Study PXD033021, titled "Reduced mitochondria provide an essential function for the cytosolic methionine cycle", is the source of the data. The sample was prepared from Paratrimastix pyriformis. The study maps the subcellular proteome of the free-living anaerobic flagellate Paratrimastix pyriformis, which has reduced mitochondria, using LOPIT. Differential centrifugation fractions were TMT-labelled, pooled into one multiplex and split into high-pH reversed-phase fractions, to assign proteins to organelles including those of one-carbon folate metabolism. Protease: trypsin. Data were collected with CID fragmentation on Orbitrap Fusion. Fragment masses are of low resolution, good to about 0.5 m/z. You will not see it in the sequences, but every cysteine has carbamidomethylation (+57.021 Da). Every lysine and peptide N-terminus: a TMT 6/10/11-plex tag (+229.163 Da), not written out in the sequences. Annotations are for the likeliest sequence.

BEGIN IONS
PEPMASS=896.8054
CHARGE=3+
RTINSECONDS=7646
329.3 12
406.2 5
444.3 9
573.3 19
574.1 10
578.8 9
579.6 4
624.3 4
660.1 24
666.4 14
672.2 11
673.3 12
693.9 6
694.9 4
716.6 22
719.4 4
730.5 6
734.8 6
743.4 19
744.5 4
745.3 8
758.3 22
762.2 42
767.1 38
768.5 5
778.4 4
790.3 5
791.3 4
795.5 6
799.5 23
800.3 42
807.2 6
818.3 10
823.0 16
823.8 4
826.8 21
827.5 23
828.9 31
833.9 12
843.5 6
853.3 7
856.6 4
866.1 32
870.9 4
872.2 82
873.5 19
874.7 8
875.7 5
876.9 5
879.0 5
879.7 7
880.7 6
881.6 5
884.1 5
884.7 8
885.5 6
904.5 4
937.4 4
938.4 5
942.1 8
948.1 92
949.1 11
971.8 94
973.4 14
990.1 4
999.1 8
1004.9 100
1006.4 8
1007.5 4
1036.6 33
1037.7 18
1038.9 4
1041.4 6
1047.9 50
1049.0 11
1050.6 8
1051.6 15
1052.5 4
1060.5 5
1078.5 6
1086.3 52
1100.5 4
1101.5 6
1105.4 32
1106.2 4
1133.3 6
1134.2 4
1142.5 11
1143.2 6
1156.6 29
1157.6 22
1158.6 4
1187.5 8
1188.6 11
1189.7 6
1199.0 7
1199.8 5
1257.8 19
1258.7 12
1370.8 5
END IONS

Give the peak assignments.
* 329.3 = y3-H2O
* 578.8 = y9++
* 660.1 = b12++
* 716.6 = b13++
* 758.3 = b14-H2O++
* 767.1 = b14++
* 795.5 = y6
* 826.8 = y15++
* 866.1 = b16++
* 999.1 = y19++
* 1036.6 = b8
* 1037.7 = b8 isotope
* 1105.4 = y21++
* 1156.6 = y9
* 1157.6 = y9 isotope
* 1257.8 = y10 or b22++
* 1370.8 = y11

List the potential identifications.
HIIVDTGAPGGALTPTYWDFATR (secure, 98%)

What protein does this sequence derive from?
MmpL efflux pump (PAPYR_2457, A0ABQ8UPD5), residues 512 to 534.